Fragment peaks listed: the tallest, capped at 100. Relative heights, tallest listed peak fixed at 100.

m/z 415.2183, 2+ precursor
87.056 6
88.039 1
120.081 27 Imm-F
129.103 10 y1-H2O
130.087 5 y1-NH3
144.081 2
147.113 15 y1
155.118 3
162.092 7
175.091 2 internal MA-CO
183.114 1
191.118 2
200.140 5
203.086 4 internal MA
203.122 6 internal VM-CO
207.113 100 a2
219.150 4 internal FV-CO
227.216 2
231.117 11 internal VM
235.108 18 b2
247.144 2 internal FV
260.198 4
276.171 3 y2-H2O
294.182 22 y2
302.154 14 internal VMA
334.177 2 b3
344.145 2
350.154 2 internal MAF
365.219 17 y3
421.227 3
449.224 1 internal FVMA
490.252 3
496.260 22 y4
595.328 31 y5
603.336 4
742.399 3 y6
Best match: SFVMAFK
Assignment confidence: firm, 99%
Chemical formula: C40H60N8O9S; Error: +2.0 ppm; Bonds covered: 6 of 6; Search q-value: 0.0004; From protein: Protein disulfide-isomerase A4 (pdia4, Q1ECX9); Position in protein: 497-503; Observed mass: 828.422 Da

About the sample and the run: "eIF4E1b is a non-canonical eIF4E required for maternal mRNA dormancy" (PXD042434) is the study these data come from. The sample was taken from Danio rerio. The protease here was trypsin. Fragmentation by HCD.